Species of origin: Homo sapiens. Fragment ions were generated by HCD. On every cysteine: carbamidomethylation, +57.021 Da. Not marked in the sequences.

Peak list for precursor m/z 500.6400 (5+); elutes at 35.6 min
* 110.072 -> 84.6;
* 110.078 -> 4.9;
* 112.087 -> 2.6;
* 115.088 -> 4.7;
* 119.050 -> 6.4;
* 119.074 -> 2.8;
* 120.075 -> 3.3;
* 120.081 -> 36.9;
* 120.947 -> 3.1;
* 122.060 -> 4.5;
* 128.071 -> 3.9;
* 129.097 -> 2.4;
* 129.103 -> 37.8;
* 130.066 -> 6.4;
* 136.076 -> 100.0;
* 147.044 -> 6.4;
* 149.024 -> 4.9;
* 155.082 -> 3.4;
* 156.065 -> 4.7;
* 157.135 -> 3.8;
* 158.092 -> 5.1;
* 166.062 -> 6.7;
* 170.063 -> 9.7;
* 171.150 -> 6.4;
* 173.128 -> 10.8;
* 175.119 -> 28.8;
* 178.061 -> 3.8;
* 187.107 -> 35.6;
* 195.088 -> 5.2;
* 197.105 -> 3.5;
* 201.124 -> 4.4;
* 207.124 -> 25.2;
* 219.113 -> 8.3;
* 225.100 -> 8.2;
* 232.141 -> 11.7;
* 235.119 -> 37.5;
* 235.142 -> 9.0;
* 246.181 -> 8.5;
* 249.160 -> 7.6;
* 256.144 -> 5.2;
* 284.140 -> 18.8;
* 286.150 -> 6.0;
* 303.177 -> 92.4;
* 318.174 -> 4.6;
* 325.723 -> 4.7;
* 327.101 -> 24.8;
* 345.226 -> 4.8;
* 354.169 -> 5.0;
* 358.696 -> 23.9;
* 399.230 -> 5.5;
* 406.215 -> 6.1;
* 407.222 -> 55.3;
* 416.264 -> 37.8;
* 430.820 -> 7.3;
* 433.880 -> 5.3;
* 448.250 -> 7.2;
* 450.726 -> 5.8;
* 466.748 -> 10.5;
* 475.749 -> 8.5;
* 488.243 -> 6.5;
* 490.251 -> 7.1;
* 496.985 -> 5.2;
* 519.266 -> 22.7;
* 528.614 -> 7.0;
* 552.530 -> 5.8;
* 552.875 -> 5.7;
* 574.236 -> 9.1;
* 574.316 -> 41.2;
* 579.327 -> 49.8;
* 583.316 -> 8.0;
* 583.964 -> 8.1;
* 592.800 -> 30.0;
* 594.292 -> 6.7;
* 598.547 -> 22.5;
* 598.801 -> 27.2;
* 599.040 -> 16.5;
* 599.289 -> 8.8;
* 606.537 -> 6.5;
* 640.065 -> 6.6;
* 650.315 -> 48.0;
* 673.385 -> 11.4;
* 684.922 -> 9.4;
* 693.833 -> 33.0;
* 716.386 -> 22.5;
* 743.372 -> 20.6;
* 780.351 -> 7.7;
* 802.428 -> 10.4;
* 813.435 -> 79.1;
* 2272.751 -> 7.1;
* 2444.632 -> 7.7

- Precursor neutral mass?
  Using (m/z − 1.00728) × 5, the mass is 2498.164 Da.

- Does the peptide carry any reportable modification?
  No, nothing to report.

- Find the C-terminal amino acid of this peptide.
  The residue is arginine (R).

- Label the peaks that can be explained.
  m/z 175.12: y1 +R
m/z 232.14: y2 +G
m/z 303.18: y3 +A
m/z 416.26: y4 +L
m/z 579.33: y5 +Y
m/z 716.39: y6 +H
m/z 358.70: y6²⁺
m/z 813.44: y7 +P
m/z 407.22: y7²⁺
m/z 475.75: y8²⁺ +H
m/z 519.27: y9²⁺ +S
m/z 592.80: y10²⁺ +F
m/z 650.32: y11²⁺ +D
m/z 433.88: y11³⁺
m/z 693.83: y12²⁺ +S
m/z 743.37: y13²⁺ +V
m/z 158.09: y1-NH3
m/z 286.15: y3-NH3
m/z 399.23: y4-NH3
m/z 187.11: int. VS
m/z 195.09: int. GH
m/z 197.11: int. SH-CO
m/z 207.12: int. HP-CO
m/z 225.10: int. SH
m/z 235.12: int. HP
m/z 256.14: int. PW-CO
m/z 284.14: int. PW
m/z 110.07: immonium H
m/z 112.09: immonium R-NH3
m/z 120.08: immonium F
m/z 136.08: immonium Y

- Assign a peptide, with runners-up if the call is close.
  YMGHGGKPWVSDFSHPHYLAGR [99%]

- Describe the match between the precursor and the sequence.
  The deviation from the calculated m/z of 500.6413 is -2.6 ppm.

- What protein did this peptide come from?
  Cytosolic non-specific dipeptidase (CNDP2, Q96KP4), residues 377 to 398.